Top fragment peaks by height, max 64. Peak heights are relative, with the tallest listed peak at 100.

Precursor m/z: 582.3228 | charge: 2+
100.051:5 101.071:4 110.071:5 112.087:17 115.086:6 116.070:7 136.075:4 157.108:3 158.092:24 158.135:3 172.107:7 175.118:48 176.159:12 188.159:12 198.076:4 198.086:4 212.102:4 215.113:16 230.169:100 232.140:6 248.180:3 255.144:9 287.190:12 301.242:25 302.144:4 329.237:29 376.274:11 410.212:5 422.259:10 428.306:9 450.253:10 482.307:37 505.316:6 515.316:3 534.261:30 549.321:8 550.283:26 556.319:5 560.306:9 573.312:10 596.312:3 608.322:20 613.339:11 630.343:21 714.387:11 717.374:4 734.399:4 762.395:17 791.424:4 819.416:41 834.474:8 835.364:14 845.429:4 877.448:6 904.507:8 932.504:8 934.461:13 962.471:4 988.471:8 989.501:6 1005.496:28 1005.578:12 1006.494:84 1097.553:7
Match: [+229.1629]-GYTGPGGIGR
Conf.: almost certain
Modified residues: a TMT 6/10/11-plex tag on the N-terminus | Chemical formula: C48[13C]4H83N14[15N]O15 | Theoretical neutral mass: 1162.6298 Da | Precursor mass error: +1.1 ppm | Explained intensity: 45% | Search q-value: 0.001 | Species: Nematostella vectensis | Stretches of unproven order: P5-G6
Fragment ions:
  175.118 y1 +R
  232.140 y2 +G
  556.319 y6
  613.339 y7 +G
  714.387 y8 +T
  877.448 y9 +Y
  287.190 b1 +[+229.1629]-G
  450.253 b2 +Y
  608.322 b4 +TG
  762.395 b6 +PG
  819.416 b7 +G
  932.504 b8 +I
  157.108 y1-H2O
  158.092 y1-NH3
  215.113 y2-NH3
  596.312 y7-NH3
  422.259 a2
  734.399 a6
  791.424 a7
  904.507 a8
  573.312 prec-H2O++
  212.102 internal GPG
  112.087 R-NH3 immonium
  136.075 Y immonium
  230.169 cleaved tag

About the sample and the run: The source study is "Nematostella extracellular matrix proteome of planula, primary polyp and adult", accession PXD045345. Source organism: Nematostella vectensis. Recorded for this sample: material: decellularized mesoglea (extracellular matrix). Digestion was done with trypsin. The peptides were measured on Q Exactive.